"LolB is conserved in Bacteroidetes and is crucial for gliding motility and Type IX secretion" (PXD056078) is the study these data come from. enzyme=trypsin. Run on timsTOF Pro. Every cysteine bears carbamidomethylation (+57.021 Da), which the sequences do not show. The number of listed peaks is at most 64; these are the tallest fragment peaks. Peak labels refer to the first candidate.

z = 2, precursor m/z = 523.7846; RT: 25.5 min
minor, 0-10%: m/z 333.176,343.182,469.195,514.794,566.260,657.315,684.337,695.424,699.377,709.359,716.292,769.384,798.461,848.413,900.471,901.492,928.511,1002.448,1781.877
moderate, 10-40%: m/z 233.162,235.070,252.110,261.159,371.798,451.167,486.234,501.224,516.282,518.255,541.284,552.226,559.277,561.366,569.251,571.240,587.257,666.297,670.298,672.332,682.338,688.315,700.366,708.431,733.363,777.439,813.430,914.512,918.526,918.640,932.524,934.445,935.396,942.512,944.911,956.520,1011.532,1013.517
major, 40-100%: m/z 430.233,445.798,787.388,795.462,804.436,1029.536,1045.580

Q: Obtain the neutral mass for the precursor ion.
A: Result 1045.555 Da; calc: (m/z − 1.00728) × 2.

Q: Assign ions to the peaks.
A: 252.110 b2 | 561.366 y5 | 569.251 b5-H2O | 587.257 b5 | 682.338 b6-H2O | 708.431 y6 | 795.462 y7 | 813.430 b7 | 900.471 b8 | 914.512 y8-H2O | 932.524 y8

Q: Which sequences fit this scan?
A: NHSFTLLSK
Assignment confidence: confident
Close rivals: none

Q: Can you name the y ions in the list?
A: y5, y6, y7 and y8.

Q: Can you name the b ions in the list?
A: b2, b5, b7 and b8.

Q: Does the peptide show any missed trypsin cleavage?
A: Missed sites: 0.

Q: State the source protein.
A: 3-oxoacyl-(Acyl-carrier-protein) synthase (SAMN05444388_101860, A0A1M5HH87), residues 359 to 367 (other genes whose proteins hold it: 1).